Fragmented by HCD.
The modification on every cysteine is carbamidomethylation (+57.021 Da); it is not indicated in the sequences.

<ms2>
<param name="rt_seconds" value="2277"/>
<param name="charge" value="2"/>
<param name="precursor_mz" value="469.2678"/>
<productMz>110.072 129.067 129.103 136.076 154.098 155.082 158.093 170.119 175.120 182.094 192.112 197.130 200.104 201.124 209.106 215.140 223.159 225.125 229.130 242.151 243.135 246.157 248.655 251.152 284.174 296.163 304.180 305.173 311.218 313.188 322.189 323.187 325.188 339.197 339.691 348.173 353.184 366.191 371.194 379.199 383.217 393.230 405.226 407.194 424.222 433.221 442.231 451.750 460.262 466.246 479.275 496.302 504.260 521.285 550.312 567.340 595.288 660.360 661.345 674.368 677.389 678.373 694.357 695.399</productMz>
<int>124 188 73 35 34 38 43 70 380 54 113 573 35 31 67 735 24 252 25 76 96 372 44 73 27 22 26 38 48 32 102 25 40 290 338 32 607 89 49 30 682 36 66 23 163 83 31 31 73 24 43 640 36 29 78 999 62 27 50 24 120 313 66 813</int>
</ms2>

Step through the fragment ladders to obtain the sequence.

Taking the precursor at m/z 469.2678 with its charge of 2+, we get a neutral mass of 936.521 Da.

y ladder (C-terminus first), start = water + proton (19.018):
y1 175.120: +156.102 = R
y2 246.157: +71.037 = A
y3 383.217: +137.060 = H
y4 496.302: +113.085 = L/I
y5 567.340: +71.038 = A
y6 695.399: +128.059 = Q
Last y ion to MH+: 242.13 = a gap (could be E + L/I, or K + N, in either order)

Beginning at a proton (1.007), read the b ions from the N-terminus:
b2 243.135: +242.128 = a gap (could be E + L/I, or K + N, in either order)
b3 371.194: +128.059 = Q
b4 442.231: +71.037 = A

Putting the steps together: {242.128}QALHAR. This is not a full sequence. L stands for leucine or isoleucine, which have the same mass.

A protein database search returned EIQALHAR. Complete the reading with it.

EI accounts for the 242.128 gap (calc. 242.127).
Peptide mass: 936.514 Da (calculated).

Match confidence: 99%
Explained peaks:
imm H	110.07
y1-NH3	158.09
y1	175.12
internal QA	200.10
internal HA	209.11
a2	215.14
internal LH-CO	223.16
b2-H2O	225.13
y2-NH3	229.13
internal IQ	242.15
b2	243.14
y2	246.16
y4++	248.66
internal LH	251.15
y5++	284.17
internal IQA	313.19
internal ALH	322.19
y6-NH3++	339.69
b3-H2O	353.18
y3-NH3	366.19
b3	371.19
y3	383.22
internal ALHA	393.23
b4-H2O	424.22
b4	442.23
p-H2O++	460.26
y4-NH3	479.28
y4	496.30
y5-NH3	550.31
y5	567.34
b6-H2O	674.37
y6-NH3	678.37
y6	695.40